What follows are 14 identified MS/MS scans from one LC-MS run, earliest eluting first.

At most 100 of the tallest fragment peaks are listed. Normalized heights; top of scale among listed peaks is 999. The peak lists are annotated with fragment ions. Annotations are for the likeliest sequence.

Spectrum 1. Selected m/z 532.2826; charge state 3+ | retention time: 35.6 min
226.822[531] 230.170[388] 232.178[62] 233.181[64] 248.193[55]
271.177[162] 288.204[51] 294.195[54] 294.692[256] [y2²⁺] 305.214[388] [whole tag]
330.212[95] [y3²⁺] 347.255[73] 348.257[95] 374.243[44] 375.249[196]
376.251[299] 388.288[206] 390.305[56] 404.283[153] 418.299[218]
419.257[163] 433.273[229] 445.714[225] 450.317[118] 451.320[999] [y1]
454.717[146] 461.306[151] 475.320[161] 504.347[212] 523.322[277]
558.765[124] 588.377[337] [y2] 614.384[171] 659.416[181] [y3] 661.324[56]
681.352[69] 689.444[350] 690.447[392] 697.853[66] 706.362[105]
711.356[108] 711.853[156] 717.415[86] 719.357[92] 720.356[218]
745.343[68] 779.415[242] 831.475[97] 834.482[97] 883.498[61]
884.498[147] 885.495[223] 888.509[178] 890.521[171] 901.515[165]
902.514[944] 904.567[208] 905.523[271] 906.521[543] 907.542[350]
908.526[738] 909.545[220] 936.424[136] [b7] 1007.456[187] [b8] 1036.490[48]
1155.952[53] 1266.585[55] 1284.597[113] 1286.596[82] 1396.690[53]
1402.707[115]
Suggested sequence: (ac)-M(ox)DTRFVQAHK(tmtpro) 0.85
Modified residues: acetylation on the N-terminus, oxidation on M1 and a TMTpro tag on K10; Calculated mass: 1593.8258 Da; Precursor neutral mass: 1593.826 Da

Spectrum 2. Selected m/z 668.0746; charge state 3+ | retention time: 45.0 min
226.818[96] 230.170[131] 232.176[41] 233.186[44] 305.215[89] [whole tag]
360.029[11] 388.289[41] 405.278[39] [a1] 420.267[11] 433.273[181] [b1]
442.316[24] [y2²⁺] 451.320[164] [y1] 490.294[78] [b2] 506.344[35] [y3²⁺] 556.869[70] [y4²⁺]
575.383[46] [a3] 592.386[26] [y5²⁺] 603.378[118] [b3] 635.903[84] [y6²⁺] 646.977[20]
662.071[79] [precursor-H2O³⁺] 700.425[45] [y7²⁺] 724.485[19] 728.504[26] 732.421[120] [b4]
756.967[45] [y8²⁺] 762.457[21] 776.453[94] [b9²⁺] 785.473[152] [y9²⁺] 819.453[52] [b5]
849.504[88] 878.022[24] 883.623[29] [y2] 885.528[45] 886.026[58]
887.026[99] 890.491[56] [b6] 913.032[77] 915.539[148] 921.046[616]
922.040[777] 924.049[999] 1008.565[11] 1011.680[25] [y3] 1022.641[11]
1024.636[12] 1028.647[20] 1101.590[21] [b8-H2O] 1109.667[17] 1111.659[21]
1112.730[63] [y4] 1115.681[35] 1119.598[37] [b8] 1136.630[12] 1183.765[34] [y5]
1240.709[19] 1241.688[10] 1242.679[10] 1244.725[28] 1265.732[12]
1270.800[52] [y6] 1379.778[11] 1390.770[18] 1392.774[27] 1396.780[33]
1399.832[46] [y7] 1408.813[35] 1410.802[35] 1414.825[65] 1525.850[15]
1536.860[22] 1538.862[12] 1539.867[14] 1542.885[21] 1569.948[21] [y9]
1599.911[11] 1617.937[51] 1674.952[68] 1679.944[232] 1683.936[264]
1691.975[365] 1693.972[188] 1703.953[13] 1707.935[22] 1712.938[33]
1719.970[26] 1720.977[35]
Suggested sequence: (tmtpro)-QGIESATQK(tmtpro)K(tmtpro) 0.99
Modified residues: a TMTpro tag on the N-terminus, a TMTpro tag on K9 and a TMTpro tag on K10; Calculated mass: 2001.2040 Da; Precursor neutral mass: 2001.202 Da

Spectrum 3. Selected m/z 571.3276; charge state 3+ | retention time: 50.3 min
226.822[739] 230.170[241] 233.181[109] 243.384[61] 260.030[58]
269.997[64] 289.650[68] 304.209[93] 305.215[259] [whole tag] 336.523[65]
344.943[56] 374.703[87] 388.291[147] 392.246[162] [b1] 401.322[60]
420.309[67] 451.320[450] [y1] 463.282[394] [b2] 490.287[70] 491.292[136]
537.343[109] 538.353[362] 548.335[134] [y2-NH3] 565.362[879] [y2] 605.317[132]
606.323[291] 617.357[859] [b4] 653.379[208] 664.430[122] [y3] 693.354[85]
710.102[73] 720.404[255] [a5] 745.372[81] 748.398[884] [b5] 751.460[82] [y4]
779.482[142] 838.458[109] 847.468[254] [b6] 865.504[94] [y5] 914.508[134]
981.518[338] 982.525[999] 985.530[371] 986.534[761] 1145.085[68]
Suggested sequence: (tmtpro)-SAPGMVNSVNK(tmtpro) 0.99
Modified residues: a TMTpro tag on the N-terminus and a TMTpro tag on K11; Calculated mass: 1710.9584 Da; Precursor neutral mass: 1710.961 Da

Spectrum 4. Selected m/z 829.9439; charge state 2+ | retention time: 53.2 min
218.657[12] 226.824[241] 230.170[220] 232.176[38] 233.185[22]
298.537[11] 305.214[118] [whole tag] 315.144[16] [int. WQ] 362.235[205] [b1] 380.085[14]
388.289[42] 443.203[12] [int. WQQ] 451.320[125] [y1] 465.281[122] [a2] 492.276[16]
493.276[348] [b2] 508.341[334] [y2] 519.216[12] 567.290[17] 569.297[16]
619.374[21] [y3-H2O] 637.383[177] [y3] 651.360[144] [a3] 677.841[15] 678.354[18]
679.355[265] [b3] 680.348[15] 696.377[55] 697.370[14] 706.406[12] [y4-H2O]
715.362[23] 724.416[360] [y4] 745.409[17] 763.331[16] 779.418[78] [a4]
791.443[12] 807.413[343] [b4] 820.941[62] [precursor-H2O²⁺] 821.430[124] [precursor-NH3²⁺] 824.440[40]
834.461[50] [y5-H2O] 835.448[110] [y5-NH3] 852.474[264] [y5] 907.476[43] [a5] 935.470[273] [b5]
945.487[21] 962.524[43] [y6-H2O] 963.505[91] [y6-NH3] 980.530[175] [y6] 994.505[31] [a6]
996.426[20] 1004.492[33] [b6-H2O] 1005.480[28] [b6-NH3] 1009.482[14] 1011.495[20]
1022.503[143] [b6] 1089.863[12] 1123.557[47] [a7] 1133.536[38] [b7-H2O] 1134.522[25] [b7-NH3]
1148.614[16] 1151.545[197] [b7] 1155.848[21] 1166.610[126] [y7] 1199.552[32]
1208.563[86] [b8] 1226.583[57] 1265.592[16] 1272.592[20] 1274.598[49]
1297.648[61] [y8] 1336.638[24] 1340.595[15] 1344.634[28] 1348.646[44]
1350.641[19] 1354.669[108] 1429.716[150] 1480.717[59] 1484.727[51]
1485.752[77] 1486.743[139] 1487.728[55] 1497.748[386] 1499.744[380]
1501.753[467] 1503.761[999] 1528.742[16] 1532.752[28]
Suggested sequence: (tmtpro)-GMWQQSEGK(tmtpro) 0.99
Modified residues: a TMTpro tag on the N-terminus and a TMTpro tag on K9; Calculated mass: 1657.8743 Da; Precursor neutral mass: 1657.873 Da

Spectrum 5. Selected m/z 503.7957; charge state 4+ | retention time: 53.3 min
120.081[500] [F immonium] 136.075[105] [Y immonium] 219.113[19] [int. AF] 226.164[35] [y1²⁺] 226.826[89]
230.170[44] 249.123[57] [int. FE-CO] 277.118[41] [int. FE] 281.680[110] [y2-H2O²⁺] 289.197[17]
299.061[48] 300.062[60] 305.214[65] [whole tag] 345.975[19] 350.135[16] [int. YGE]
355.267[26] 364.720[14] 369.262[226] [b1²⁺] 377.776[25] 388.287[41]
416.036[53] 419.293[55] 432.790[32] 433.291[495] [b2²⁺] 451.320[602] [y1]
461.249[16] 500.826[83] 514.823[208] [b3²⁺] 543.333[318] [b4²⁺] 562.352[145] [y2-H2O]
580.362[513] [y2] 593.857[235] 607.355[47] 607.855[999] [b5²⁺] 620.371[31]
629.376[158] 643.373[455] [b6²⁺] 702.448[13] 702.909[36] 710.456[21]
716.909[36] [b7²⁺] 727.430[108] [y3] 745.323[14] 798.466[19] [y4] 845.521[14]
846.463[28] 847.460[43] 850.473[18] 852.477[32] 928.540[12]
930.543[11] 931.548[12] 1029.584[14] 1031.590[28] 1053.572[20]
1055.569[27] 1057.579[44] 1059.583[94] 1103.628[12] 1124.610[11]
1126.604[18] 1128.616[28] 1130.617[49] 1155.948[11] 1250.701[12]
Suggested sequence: (tmtpro)-K(tmtpro)QYGEAFEK(tmtpro) 0.99
Modified residues: a TMTpro tag on the N-terminus, a TMTpro tag on K1 and a TMTpro tag on K9; Calculated mass: 2011.1560 Da; Precursor neutral mass: 2011.154 Da

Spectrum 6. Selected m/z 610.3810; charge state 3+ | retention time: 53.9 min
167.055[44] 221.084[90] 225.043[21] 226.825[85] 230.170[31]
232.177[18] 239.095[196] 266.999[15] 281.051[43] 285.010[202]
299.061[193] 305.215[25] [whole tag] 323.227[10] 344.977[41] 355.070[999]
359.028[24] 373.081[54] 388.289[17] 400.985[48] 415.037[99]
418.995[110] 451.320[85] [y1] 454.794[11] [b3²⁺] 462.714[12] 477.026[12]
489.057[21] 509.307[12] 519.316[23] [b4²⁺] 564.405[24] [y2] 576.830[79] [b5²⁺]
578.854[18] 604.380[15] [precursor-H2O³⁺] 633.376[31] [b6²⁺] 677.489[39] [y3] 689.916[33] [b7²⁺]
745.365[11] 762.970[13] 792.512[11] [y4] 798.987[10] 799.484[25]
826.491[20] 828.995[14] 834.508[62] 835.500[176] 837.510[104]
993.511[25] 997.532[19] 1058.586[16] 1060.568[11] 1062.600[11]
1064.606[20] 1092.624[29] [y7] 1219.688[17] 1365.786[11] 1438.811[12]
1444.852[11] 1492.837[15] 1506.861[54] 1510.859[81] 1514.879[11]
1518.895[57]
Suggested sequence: (tmtpro)-K(tmtpro)GNEDLLK(tmtpro) 0.90
Modified residues: a TMTpro tag on the N-terminus, a TMTpro tag on K1 and a TMTpro tag on K8; Calculated mass: 1828.1240 Da; Precursor neutral mass: 1828.121 Da

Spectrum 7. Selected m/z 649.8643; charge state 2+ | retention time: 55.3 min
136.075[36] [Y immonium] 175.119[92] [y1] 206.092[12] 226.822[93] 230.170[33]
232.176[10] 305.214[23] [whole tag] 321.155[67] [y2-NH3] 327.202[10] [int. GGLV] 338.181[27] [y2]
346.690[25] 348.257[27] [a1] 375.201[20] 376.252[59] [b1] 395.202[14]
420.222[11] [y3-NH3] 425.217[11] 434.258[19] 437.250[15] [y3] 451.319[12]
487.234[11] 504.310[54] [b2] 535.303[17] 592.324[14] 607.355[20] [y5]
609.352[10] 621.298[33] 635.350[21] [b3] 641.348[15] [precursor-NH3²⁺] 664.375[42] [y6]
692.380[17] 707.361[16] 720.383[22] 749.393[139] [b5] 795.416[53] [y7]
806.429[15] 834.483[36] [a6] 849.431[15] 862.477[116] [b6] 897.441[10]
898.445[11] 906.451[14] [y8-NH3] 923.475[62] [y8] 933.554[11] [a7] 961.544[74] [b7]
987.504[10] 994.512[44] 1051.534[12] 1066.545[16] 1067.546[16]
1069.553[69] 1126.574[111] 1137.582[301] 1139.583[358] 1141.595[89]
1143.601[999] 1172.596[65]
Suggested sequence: (tmtpro)-AQMGGLVYR 0.99
Modified residues: a TMTpro tag on the N-terminus; Calculated mass: 1297.7137 Da; Precursor neutral mass: 1297.714 Da
Likely also present: (tmtpro)-ETGQEAEYLPEGYR (3+), giving y3 at 395.202, b2 at 535.303, b3 at 592.324, y5 at 621.298, b4 at 720.383, b5 at 849.431, y7 at 897.441

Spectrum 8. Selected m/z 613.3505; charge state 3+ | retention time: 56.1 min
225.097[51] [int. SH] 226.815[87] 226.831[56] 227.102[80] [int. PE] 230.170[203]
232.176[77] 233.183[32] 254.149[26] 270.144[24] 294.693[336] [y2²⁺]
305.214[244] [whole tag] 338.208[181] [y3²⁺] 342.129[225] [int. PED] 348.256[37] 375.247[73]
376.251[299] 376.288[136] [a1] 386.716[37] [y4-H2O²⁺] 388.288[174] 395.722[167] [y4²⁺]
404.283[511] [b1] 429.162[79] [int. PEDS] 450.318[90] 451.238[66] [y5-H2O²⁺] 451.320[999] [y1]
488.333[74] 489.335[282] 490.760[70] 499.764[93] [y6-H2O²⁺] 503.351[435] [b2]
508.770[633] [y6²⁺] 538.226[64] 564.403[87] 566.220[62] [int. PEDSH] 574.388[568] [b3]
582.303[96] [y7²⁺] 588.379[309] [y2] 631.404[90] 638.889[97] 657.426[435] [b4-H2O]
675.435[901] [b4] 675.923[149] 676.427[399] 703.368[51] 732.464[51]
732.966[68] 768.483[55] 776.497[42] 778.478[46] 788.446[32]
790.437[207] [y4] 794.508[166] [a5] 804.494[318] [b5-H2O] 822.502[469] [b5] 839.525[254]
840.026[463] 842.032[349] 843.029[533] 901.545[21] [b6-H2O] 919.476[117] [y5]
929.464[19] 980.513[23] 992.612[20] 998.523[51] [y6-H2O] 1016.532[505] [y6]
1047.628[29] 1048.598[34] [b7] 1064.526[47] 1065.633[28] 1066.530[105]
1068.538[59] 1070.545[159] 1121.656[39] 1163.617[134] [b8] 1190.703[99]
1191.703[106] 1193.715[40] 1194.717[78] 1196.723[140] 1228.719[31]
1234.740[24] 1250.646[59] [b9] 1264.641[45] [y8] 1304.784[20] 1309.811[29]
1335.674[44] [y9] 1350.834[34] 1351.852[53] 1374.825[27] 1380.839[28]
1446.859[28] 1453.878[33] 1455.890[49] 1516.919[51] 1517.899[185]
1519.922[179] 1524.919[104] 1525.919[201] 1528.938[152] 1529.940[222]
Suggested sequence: (tmtpro)-VVATFPEDSHK(tmtpro) 0.99
Modified residues: a TMTpro tag on the N-terminus and a TMTpro tag on K11; Calculated mass: 1837.0231 Da; Precursor neutral mass: 1837.030 Da

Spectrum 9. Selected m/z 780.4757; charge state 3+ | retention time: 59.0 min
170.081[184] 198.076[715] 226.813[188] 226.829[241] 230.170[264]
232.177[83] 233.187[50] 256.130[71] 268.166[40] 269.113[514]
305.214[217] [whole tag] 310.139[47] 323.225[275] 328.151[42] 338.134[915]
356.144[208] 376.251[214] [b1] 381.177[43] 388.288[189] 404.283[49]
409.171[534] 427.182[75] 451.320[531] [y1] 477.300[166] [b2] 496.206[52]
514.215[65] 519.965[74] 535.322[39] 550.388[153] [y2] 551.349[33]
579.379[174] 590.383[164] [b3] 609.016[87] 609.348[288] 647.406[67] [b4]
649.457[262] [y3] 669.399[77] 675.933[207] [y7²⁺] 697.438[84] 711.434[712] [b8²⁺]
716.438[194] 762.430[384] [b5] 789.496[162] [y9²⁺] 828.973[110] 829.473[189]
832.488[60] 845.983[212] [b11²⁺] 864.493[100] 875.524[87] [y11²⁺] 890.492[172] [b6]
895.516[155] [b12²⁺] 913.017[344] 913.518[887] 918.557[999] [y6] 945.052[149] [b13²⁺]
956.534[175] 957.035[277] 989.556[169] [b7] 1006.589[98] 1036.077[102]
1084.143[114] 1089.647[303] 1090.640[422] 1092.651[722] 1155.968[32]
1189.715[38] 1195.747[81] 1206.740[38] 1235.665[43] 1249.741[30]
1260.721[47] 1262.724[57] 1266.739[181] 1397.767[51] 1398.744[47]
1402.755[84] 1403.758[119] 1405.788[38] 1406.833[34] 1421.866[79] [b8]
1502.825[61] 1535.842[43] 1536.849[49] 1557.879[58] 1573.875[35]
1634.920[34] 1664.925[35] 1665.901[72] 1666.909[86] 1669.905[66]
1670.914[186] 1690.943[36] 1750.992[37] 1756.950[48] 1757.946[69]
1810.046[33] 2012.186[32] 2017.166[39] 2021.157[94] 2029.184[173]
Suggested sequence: (tmtpro)-ATIGDQVK(tmtpro)PGDVVK(tmtpro) 0.99
Modified residues: a TMTpro tag on the N-terminus, a TMTpro tag on K8 and a TMTpro tag on K14; Calculated mass: 2338.4042 Da; Precursor neutral mass: 2338.405 Da

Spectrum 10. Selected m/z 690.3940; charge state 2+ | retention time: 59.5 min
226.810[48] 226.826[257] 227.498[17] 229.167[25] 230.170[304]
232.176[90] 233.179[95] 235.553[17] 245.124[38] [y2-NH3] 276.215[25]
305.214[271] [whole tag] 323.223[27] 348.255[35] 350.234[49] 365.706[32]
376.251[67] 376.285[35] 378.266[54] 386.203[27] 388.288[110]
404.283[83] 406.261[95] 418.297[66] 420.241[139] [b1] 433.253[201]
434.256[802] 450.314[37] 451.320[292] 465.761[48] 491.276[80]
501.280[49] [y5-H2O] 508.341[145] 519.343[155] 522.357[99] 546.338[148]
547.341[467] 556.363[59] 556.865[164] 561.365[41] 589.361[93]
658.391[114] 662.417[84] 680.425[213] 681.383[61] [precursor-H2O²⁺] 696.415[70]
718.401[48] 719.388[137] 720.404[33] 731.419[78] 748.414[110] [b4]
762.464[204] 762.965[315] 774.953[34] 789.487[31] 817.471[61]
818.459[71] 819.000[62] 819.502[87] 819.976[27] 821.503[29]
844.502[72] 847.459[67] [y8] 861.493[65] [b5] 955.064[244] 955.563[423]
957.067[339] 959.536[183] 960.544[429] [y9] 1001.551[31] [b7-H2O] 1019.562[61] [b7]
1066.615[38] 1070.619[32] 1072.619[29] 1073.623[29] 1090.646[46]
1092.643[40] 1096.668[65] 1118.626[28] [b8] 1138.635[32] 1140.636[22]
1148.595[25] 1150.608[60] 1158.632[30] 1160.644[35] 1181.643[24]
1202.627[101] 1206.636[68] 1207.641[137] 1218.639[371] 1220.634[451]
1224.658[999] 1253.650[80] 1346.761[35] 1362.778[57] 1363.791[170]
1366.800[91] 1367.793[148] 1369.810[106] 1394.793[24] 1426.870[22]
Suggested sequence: (tmtpro)-DLSQLTGVSR 0.90
Modified residues: a TMTpro tag on the N-terminus; Calculated mass: 1378.7741 Da; Precursor neutral mass: 1378.773 Da
Likely also present: (tmtpro)-EIPSLDK(tmtpro)GTAK(tmtpro) (3+), giving y1 at 451.320, y2 at 522.357, b2 at 547.341, y4 at 680.425, b4 at 731.419, b5 at 844.502, b6 at 959.536

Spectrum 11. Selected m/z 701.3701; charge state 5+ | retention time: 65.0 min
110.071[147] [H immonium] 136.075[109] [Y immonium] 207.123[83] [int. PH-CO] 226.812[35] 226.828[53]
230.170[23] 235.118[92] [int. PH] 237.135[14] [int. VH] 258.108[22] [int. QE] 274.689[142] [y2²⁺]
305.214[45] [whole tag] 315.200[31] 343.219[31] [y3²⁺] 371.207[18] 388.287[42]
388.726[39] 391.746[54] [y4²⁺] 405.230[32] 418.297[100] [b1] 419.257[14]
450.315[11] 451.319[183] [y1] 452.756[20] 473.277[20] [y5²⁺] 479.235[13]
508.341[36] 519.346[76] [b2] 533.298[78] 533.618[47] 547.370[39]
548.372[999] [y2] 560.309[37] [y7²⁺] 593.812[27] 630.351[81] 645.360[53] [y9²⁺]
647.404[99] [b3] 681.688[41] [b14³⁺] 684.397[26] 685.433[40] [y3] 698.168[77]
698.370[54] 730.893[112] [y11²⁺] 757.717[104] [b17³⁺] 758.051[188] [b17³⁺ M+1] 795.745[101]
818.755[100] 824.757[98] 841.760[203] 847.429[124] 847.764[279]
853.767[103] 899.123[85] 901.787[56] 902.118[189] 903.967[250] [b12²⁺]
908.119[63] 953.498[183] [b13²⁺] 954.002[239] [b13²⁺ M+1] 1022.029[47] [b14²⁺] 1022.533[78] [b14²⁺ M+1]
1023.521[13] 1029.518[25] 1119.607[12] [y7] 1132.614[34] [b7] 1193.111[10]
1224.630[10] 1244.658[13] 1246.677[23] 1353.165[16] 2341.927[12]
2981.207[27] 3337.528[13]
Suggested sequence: (tmtpro)-LTQEQLDNFRQEVHGNGLSSYPHPK(tmtpro) 0.99
Modified residues: a TMTpro tag on the N-terminus and a TMTpro tag on K25; Calculated mass: 3501.8250 Da; Precursor neutral mass: 3501.814 Da

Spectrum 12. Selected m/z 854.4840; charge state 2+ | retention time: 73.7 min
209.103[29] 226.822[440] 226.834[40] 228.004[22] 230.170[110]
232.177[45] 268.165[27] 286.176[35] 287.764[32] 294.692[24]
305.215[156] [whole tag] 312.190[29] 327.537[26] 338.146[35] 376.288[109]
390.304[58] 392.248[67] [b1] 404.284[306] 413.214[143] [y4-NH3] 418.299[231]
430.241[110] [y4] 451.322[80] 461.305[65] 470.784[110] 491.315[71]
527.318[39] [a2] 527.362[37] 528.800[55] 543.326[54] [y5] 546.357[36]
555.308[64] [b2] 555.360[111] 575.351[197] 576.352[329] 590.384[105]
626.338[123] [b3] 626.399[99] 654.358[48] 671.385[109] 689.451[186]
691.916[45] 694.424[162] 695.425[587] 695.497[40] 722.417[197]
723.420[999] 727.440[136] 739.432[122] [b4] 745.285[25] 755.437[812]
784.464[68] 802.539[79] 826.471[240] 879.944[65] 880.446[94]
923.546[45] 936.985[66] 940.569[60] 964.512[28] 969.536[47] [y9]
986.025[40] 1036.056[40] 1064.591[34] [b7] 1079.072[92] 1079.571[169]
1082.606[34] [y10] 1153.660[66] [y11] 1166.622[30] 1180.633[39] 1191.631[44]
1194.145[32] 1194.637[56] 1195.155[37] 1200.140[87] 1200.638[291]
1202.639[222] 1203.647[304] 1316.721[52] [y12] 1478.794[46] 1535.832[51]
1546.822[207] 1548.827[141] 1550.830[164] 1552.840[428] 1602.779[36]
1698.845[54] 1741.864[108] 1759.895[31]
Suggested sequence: (tmtpro)-SYAIDPITLPSAR 0.90
Modified residues: a TMTpro tag on the N-terminus; Calculated mass: 1706.9528 Da; Precursor neutral mass: 1706.953 Da

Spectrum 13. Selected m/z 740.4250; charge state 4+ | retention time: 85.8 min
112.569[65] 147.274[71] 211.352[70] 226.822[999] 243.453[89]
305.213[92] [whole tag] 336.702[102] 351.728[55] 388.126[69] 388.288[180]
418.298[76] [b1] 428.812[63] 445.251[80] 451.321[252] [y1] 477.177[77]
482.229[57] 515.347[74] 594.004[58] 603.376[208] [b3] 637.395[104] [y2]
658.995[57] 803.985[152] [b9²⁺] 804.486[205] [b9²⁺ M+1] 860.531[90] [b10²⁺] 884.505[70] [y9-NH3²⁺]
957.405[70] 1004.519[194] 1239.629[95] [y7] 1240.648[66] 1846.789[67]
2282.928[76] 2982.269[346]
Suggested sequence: (tmtpro)-IQGVETELK(tmtpro)IPFNDEWK(tmtpro) 0.90
Modified residues: a TMTpro tag on the N-terminus, a TMTpro tag on K9 and a TMTpro tag on K17; Calculated mass: 2957.6684 Da; Precursor neutral mass: 2957.671 Da

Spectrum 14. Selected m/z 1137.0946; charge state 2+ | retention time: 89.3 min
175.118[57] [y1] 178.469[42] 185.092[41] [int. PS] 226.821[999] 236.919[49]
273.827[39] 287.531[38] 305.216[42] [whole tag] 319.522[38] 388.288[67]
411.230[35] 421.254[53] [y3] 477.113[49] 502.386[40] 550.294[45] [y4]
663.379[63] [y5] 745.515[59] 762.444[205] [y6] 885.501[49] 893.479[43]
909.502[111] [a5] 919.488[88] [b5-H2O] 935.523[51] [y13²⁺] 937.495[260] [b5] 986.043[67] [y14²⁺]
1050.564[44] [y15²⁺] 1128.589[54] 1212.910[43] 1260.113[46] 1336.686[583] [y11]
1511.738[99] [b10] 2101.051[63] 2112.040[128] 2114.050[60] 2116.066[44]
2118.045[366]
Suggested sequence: (ac)-METTK(tmtpro)PSFQDVLEFVR 0.99
Modified residues: acetylation on the N-terminus and a TMTpro tag on K5; Calculated mass: 2272.1734 Da; Precursor neutral mass: 2272.175 Da

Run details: The digestion used trypsin. These spectra were measured on Orbitrap Fusion Lumos.